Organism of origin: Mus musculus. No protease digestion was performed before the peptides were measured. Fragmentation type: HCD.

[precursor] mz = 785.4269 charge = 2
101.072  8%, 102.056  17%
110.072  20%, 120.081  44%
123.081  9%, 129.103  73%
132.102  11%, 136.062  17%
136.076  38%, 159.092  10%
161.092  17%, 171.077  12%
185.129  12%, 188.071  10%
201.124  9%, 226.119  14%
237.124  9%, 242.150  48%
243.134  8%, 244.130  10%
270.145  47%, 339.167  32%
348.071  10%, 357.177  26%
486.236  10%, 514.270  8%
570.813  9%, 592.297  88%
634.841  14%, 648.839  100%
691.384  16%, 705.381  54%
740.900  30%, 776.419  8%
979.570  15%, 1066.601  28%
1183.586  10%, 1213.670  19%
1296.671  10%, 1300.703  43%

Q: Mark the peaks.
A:
161.092 y2 +AA
979.570 y9
1066.601 y10 +S
1213.670 y11 +F
1300.703 y12 +S
171.077 b2 +[+42.0106]-AG
270.145 b3 +V
357.177 b4 +S
1183.586 b11
592.297 b11^2
1296.671 b12 +L
648.839 b12^2
705.381 b13^2 +L
740.900 b14^2 +A
691.384 y13-H2O^2
339.167 b4-H2O
486.236 b5-H2O
242.150 a3
776.419 p-H2O^2
185.129 int LA
226.119 int GVS-H2O
243.134 int LE
244.130 int GVS
102.056 Imm-E
110.072 Imm-H
120.081 Imm-F

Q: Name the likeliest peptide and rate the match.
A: [+42.0106]-AGVSFSGHRLELLAA (0.99)

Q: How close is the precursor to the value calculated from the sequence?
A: The calculated m/z comes out at 785.4228, for an error of +5.2 ppm.